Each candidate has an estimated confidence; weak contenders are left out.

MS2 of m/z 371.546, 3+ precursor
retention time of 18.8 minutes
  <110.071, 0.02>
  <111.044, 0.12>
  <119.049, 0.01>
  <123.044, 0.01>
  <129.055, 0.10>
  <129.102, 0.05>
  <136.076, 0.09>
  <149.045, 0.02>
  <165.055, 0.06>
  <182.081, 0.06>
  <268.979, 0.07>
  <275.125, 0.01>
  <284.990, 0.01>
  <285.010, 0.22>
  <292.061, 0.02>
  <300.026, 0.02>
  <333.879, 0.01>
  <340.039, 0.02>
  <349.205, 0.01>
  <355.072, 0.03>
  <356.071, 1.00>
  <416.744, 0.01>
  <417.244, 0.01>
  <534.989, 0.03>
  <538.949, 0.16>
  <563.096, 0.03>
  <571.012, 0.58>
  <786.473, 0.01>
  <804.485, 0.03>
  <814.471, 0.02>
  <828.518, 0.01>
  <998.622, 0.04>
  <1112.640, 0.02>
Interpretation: KKHHSTIVY (prob. 90%)
Mods: none
Formula: C51H81N15O13
Monoisotopic mass: 1111.6138 Da
Bond coverage: 3 of 8
Protein match: Regulation of nuclear pre-mRNA domain-containing protein 2 (RPRD2, Q5VT52)
Organism: Homo sapiens
Precursor neutral mass: 1111.616 Da
Residues whose order the peaks leave open: H3-I7
Annotated peaks: 182.081 y1, 129.102 b2(2+), 416.744 b7(2+), 814.471 b7-H2O, 110.071 immonium H, 136.076 immonium Y

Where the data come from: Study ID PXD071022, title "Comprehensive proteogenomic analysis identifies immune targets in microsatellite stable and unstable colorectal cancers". In terms of species, the sample is from Homo sapiens. The sample: material: primary tumor tissue (colon); clinical group: colorectal adenocarcinoma; extract: HLA class I peptides (W6/32 immunoprecipitation). Measurement was carried out with no protease digestion. Instrument: Orbitrap Ascend.